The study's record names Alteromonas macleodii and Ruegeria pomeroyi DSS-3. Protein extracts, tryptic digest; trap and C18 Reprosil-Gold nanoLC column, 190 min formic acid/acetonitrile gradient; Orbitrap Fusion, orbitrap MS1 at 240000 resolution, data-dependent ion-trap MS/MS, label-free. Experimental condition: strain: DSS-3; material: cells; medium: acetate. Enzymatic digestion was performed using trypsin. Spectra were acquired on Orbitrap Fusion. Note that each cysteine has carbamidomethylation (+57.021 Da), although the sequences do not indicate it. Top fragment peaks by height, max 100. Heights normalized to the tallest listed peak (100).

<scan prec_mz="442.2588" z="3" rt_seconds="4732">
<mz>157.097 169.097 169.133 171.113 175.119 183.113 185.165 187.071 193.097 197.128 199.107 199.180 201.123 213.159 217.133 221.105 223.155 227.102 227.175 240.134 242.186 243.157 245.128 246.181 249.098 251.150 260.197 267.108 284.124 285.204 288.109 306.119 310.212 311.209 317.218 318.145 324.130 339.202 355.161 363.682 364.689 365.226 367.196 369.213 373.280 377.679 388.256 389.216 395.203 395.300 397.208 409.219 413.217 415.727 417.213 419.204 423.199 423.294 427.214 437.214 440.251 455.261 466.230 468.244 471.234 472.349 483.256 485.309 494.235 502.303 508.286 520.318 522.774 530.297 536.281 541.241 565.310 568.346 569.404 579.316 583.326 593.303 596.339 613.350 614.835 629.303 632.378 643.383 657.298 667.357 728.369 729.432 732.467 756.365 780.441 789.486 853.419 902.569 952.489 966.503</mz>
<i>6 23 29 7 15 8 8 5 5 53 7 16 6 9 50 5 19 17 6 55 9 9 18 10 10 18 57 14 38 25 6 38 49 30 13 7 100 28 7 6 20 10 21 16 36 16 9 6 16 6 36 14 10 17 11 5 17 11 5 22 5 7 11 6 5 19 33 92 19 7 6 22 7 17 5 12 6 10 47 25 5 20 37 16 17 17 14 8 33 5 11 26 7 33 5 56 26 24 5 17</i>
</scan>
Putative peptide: VGEHIGYPVIIK
Conf.: 99%
Could also be: nothing close
Modified residues: none
Monoisotopic mass: 1323.7551 Da
Precursor error: -0.4 ppm
Share of listed intensity explained: 38%
Taxon: Ruegeria pomeroyi
Assignments:
- 157.097: b2
- 242.186: y2-H2O
- 260.197: y2
- 285.204: y5++
- 306.119: internal GEH-H2O
- 310.212: internal PVI
- 318.145: internal GYP
- 324.130: internal GEH
- 373.280: y3
- 395.203: a4
- 417.213: internal GYPV
- 423.199: b4
- 423.294: internal PVII
- 427.214: b8++
- 437.214: internal GEHI
- 471.234: internal HIGY
- 472.349: y4
- 508.286: a5
- 520.318: y9++
- 536.281: b5
- 565.310: a6
- 569.404: y5
- 593.303: b6
- 613.350: y11++
- 728.369: a7
- 732.467: y6
- 756.365: b7
- 789.486: y7
- 853.419: b8
- 902.569: y8
- 952.489: b9
Likely co-fragmented peptide: KAPEGLPFPAAVK, charge 3, m/z 442.26; its peaks: y2 246.181, y3 317.218, y4 388.256, b5 483.256, y5 485.309, b6 596.339, y6 632.378, y7 729.432